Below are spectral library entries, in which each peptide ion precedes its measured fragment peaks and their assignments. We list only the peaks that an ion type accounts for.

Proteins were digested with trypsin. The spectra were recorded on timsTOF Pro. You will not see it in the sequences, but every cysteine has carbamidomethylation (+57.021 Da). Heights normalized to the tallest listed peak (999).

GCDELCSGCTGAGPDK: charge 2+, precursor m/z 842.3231
416.214	248	y4
434.133	208	a4
462.127	239	b4
547.216	202	a5
575.207	99	b5
645.318	165	y7
735.242	165	b6
862.367	244	y9
949.403	464	y10
1091.409	85	y11-H2O
1109.434	805	y11
1222.517	470	y12
1351.549	232	y13
1683.641	999	parent
Match probability: 0.99

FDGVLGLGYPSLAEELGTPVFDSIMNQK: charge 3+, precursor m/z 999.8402
320.122	22	b3
389.212	36	y3
391.196	47	a4
419.190	61	b4
459.222	21	internal-PVFD
498.254	25	internal-PSLAE
504.279	42	a5
520.252	70	y4
532.276	82	b5
589.296	55	b6
627.296	80	internal-PSLAEE
674.386	53	a7
684.368	25	b7-H2O
702.380	170	b7
720.370	62	y6
759.400	87	b8
835.394	64	y7
894.465	52	a9
904.452	37	b9-H2O
922.464	254	b9
982.463	137	y8
1081.526	31	y9
1106.549	27	b11
1148.560	41	y21^2+
1178.584	999	y10
1201.625	43	b12-H2O
1219.631	38	b12
1279.631	147	y11
1290.666	120	b13
1318.641	43	y12-H2O
1336.652	132	y12
1419.711	86	b14
1431.722	24	y13-H2O
1449.735	65	y13
1548.757	135	b15
1661.840	57	b16
1718.861	70	b17
1819.909	75	b18
2058.015	137	y19-H2O
2076.027	119	y19
2221.080	47	y20-H2O
2391.189	39	y22-H2O
2448.207	136	y23-H2O
2466.212	50	y23
Match probability: 0.99